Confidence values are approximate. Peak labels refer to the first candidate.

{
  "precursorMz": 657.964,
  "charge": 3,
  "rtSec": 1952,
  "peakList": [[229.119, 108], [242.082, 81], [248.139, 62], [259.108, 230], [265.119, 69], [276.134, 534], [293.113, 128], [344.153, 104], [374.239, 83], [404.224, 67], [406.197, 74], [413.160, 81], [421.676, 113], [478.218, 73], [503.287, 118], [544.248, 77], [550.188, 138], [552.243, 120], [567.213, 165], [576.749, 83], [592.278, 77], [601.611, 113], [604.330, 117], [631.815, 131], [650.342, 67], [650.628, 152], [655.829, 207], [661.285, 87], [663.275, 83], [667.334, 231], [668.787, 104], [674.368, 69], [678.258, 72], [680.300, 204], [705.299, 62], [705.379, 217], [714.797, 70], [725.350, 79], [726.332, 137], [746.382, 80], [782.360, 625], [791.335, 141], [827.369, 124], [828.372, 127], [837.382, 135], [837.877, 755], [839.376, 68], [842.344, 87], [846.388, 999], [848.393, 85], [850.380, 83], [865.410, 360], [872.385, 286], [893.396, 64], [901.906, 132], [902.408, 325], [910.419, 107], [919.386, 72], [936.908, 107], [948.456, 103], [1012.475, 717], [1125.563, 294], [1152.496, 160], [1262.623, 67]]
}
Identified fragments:
* 229.119 = b2
* 576.749 = y10^2
* 661.285 = y11-NH3^2
* 726.332 = y12^2
* 850.380 = y7
* 872.385 = y14^2
* 919.386 = y8-H2O
* 936.908 = y15^2
* 1152.496 = y10
Peptide call: VEYELWTNSNDEC(+57.02)GKK
Confidence in the match: high, 90%
Not ruled out: n/a
Monoisotopic mass: 1970.8680 Da
Share of listed intensity explained: 10%
Bonds covered: 5 of 15
Order not fixed by the main ion series: Y3-E4, L5-W6, T7-S9, N10-K16

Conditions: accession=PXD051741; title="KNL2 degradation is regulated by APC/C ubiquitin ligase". The specimen is from Arabidopsis thaliana. Experimental condition: extract: IgG bead affinity purification, in-gel tryptic digest. Proteins were proteolysed with trypsin. Acquisition was done on maXis.